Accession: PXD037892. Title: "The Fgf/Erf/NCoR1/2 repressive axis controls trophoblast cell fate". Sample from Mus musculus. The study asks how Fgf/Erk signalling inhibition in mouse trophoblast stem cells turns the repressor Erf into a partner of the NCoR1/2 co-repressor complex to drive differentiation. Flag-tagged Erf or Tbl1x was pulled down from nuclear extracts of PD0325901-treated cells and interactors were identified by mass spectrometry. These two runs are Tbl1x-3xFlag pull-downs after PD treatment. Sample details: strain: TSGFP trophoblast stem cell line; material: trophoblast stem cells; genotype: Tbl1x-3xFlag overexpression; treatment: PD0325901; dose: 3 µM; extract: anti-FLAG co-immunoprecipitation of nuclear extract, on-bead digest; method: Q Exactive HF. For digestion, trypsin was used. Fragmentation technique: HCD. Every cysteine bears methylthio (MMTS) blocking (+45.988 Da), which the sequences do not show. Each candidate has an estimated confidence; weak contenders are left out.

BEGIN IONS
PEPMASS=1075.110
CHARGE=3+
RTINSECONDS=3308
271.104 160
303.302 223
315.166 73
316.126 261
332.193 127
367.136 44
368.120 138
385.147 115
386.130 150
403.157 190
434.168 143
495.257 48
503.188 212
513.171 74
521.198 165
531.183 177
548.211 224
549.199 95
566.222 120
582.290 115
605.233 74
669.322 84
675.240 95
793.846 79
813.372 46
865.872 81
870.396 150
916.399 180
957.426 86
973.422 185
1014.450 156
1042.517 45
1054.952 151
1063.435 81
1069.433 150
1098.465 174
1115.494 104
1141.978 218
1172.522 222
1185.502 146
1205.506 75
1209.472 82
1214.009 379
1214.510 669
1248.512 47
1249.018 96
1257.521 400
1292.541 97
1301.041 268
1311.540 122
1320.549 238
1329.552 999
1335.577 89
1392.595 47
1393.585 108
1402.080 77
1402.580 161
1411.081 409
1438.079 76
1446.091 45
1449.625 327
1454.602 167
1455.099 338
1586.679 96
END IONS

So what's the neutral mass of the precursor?
The value is 3222.308 Da, the product of (m/z − 1.00728) and 3.

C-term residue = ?
The residue is lysine (K).

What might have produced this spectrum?
SGGNSYGSSGSSSYNTGSHGGYGTGSGGSSSYQGK (prob. 99%)

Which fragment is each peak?
315.166 y3-17
316.126 b4
332.193 y3
385.147 b5-18
386.130 b5-17
403.157 b5
495.257 y4
548.211 b6-18
549.199 b6-17
566.222 b6
582.290 y5
605.233 b7-18
669.322 y6
793.846 y17(2+)
813.372 y8
865.872 y19(2+)
870.396 y9
916.399 y20(2+)
957.426 y10
973.422 y21(2+)
1014.450 y11
1054.952 y22(2+)
1069.433 precursor-17(3+)
1098.465 y23(2+)
1115.494 y12
1141.978 y24(2+)
1172.522 y13
1185.502 y25(2+)
1205.506 y26-17(2+)
1214.009 y26(2+)
1214.510 y26(2+) isotope
1248.512 y27-18(2+)
1249.018 y27-17(2+)
1257.521 y27(2+)
1301.041 y28(2+)
1320.549 y29-18(2+)
1329.552 y29(2+)
1335.577 y14
1392.595 y15
1402.080 y30-18(2+)
1402.580 y30-17(2+)
1411.081 y30(2+)
1446.091 y31-17(2+)
1449.625 y16
1454.602 y31(2+)
1455.099 y31(2+) isotope
1586.679 y17